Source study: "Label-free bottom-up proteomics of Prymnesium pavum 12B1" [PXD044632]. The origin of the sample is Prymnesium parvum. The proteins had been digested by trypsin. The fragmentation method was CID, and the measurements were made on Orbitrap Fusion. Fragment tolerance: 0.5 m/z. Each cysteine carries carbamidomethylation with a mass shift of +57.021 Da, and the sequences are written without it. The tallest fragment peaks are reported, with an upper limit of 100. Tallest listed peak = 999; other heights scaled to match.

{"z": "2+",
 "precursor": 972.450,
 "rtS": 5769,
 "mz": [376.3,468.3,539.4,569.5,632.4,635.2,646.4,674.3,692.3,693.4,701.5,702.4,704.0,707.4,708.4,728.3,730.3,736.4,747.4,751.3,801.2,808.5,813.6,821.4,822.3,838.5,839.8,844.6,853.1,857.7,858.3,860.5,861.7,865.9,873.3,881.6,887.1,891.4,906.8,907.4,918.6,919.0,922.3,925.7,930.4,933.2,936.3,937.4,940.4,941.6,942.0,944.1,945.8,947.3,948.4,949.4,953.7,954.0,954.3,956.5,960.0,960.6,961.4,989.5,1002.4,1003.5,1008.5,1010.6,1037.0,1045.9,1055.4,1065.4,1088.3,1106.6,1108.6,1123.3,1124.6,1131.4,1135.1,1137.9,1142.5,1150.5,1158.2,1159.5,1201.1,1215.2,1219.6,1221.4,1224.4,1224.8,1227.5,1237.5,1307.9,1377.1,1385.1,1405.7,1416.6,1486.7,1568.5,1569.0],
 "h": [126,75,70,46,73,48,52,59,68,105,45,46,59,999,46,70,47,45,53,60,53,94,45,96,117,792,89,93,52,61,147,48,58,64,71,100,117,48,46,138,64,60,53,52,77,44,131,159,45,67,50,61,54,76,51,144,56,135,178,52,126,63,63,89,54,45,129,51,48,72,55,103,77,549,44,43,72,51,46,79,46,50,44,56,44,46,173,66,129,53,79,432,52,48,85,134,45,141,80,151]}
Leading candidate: DITGADFSEAVMPAYTQK
Assignment confidence: 0.99
Formula: C85H130N20O30S | Intensity explained: 43% | Protein: Ion transport domain-containing protein (AB1Y20_014925, A0AB34JV95) | Position in protein: 140-157 | Observed mass: 1942.885 Da
Peak labels: 376.3: y3, 539.4: y4, 702.4: b7-H2O, 707.4: y6, 708.4: y6 isotope, 821.4: y7-NH3, 838.5: y7, 858.3: y16^2+, 936.3: b9, 937.4: y8, 989.5: b10-H2O, 1008.5: y9, 1106.6: b11, 1219.6: b12-H2O, 1237.5: b12, 1405.7: b14, 1486.7: y13